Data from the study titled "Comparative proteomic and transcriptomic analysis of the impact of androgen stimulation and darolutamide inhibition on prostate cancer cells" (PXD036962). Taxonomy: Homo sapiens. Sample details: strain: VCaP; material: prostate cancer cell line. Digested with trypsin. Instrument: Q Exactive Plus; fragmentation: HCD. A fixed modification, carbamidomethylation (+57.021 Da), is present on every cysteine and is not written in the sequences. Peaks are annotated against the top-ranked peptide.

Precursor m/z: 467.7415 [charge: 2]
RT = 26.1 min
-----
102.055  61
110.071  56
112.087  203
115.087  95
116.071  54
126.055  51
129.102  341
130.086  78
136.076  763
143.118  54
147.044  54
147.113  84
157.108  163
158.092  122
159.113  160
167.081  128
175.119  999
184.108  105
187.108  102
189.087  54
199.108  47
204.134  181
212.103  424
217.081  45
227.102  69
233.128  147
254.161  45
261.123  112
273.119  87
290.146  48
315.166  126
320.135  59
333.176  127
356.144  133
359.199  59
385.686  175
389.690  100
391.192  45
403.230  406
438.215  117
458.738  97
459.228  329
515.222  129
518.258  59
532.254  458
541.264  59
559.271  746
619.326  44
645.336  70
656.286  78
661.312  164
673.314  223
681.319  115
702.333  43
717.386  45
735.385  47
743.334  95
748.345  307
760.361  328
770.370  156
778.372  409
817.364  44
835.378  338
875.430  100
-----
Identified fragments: 175.119 = y1 +R; 290.146 = y2 +D; 403.230 = y3 +L; 518.258 = y4 +D; 681.319 = y5 +Y; 778.372 = y6 +P; 389.690 = y6(2+); 254.161 = b2 +RP; 532.254 = b4 +YD; 645.336 = b5 +L; 760.361 = b6 +D; 157.108 = y1-H2O; 158.092 = y1-NH3; 273.119 = y2-NH3; 515.222 = b4-NH3; 743.334 = b6-NH3; 458.738 = parent-H2O(2+); 459.228 = parent-NH3(2+); 112.087 = imm. R-NH3; 136.076 = imm. Y
ID: RPYDLDR (firm)
Precursor error: +1.7 ppm; Explained intensity: 47%; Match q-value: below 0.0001; Precursor neutral mass: 933.468 Da; Order taken from the database: none
Probable co-eluting peptide: YPNPEEGK, charge 2, m/z 467.22; its peaks: 147.113 = y1; 204.134 = y2; 261.123 = b2; 333.176 = y3; 559.271 = y5; 673.314 = y6; 770.370 = y7